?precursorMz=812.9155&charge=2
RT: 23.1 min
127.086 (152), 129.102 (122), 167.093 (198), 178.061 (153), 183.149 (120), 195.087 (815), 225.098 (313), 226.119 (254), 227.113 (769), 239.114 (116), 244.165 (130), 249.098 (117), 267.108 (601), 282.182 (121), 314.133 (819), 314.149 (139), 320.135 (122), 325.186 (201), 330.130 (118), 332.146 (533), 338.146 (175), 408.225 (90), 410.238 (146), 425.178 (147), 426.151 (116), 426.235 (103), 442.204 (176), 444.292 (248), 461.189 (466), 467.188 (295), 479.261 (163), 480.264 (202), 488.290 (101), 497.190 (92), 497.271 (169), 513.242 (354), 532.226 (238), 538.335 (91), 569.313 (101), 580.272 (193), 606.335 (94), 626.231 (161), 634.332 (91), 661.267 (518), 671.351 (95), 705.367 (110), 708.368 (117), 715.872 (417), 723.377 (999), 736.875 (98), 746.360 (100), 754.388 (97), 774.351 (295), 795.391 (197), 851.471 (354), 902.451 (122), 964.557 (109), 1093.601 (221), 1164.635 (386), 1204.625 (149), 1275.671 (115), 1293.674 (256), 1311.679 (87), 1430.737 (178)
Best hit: GHHEAEIKPLAQSHA (almost certain, 99%)
PTMs: none
Formula: C70H109N23O22
Error: +2.9 ppm
Backbone bonds with an ion: 11 of 14
Protein match: Myoglobin (MB, P02144)
Residues: 81-95
Taxon: Homo sapiens
Order not fixed by the main ion series: G1-H2, P9-L10, H14-A15
Peak labels:
127.086 (152) [?], 129.102 (122) [?], 167.093 (198) [a2], 178.061 (153) [?], 183.149 (120) [?], 195.087 (815) [b2], 225.098 (313) [int SH], 226.119 (254) [?], 227.113 (769) [y2], 239.114 (116) [int HE-CO], 244.165 (130) [?], 249.098 (117) [int HE-H2O], 267.108 (601) [int HE], 282.182 (121) [int PLA], 314.133 (819) [b3-H2O], 314.149 (139) [y3], 320.135 (122) [int HEA-H2O], 325.186 (201) [?], 330.130 (118) [int EAE], 332.146 (533) [b3], 338.146 (175) [int HEA], 408.225 (90) [?], 410.238 (146) [int PLAQ], 425.178 (147) [y4-NH3], 426.151 (116) [?], 426.235 (103) [y8 2+], 442.204 (176) [y4], 444.292 (248) [?], 461.189 (466) [b4], 467.188 (295) [int HEAE], 479.261 (163) [?], 480.264 (202) [?], 488.290 (101) [?], 497.190 (92) [?], 497.271 (169) [int PLAQS], 513.242 (354) [y5], 532.226 (238) [b5], 538.335 (91) [?], 569.313 (101) [?], 580.272 (193) [?], 606.335 (94) [?], 626.231 (161) [?], 634.332 (91) [int PLAQSH], 661.267 (518) [b6], 671.351 (95) [?], 705.367 (110) [y7-H2O], 708.368 (117) [?], 715.872 (417) [y13 2+], 723.377 (999) [y7], 736.875 (98) [?], 746.360 (100) [a7], 754.388 (97) [?], 774.351 (295) [b7], 795.391 (197) [?], 851.471 (354) [y8], 902.451 (122) [b8], 964.557 (109) [y9], 1093.601 (221) [y10], 1164.635 (386) [y11], 1204.625 (149) [?], 1275.671 (115) [y12-H2O], 1293.674 (256) [y12], 1311.679 (87) [b12], 1430.737 (178) [y13]

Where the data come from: The sample was prepared from Homo sapiens. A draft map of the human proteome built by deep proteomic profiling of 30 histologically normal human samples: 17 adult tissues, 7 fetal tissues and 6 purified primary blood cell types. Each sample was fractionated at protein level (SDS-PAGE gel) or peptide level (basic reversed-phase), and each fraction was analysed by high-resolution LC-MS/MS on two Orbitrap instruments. Sample details: clinical group: histologically normal; time: adult; material: heart; extract: basic reversed-phase peptide fractionation; method: basic reversed-phase fractionation, LTQ Orbitrap Elite; fraction: 23. Ions fragmented via HCD.